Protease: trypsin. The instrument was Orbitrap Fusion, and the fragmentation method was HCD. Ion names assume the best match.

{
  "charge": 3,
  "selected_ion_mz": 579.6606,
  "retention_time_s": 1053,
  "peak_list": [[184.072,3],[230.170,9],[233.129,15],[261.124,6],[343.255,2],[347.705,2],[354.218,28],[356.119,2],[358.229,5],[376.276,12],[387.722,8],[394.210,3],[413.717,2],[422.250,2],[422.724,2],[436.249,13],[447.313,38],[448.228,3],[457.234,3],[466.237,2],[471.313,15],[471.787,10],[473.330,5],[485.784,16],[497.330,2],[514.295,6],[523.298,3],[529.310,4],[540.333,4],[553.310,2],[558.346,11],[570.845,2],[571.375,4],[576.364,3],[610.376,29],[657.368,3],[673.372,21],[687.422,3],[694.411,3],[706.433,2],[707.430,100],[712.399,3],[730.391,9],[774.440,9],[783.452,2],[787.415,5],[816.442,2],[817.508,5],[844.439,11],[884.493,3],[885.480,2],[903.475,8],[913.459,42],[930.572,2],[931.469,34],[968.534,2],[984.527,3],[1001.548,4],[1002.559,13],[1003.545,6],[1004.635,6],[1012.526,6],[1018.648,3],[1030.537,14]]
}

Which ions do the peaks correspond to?
707.430 y4, 913.459 b9-H2O, 447.313 y2, 931.469 b9, 610.376 y3, 354.218 y4++, 673.372 b5, 471.313 b3, 233.129 int. PY-CO, 1030.537 b10, 376.276 y1, 844.439 b8, 558.346 b4, 730.391 b6, 230.170 whole tag, 903.475 a9, 1012.526 b10-H2O, 261.124 int. PY, 358.229 b2, 787.415 b7, 540.333 b4-H2O, 816.442 a8

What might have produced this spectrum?
(+229.16)-GALSN(+0.98)GGGSVPYAK(+229.16) (99%)

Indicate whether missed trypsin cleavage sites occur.
No missed cleavages.

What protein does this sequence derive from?
Flagellar associated protein (CHLRE_14g614850v5, A0A2K3CXH6), residues 1626 to 1639.